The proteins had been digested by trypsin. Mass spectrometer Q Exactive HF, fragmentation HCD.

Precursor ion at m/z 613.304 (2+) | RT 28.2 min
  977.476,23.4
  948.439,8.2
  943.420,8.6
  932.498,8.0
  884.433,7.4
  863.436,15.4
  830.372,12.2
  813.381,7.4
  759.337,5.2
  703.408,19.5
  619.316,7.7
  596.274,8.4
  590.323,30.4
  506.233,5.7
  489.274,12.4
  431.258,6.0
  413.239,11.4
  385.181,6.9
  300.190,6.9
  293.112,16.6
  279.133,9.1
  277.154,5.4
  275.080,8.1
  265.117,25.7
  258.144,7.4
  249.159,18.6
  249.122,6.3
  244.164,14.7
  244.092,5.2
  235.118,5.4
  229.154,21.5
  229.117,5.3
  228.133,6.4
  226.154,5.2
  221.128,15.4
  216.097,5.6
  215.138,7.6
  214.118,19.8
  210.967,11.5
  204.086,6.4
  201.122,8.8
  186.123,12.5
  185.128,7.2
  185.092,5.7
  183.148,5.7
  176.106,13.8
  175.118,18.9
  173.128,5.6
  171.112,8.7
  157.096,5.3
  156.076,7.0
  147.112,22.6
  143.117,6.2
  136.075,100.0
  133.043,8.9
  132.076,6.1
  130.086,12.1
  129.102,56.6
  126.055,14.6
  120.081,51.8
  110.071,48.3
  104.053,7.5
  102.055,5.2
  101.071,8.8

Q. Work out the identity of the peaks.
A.
  101.071 imm. Q
  120.081 imm. F
  133.043 imm. C(cam)
  175.118 y1
  221.128 a2
  249.122 b2
  489.274 y4
  590.323 y5
  703.408 y6
  863.436 y7
  977.476 y8

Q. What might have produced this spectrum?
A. FTNC[Carbamidomethyl]LTSVQR
Conf.: 99%
Also possible: none close

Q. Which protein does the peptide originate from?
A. Protein FAM92A-like (LOC116289680, A0A6P8H7T8, Actinia tenebrosa), residues 77 to 86.

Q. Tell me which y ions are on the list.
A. y1, y4, y5, y6, y7 and y8.

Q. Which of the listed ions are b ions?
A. b2.

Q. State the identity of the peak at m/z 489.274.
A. Peak at m/z 489.274, assigned y4: the last 4 residues (SVQR), charge 1+.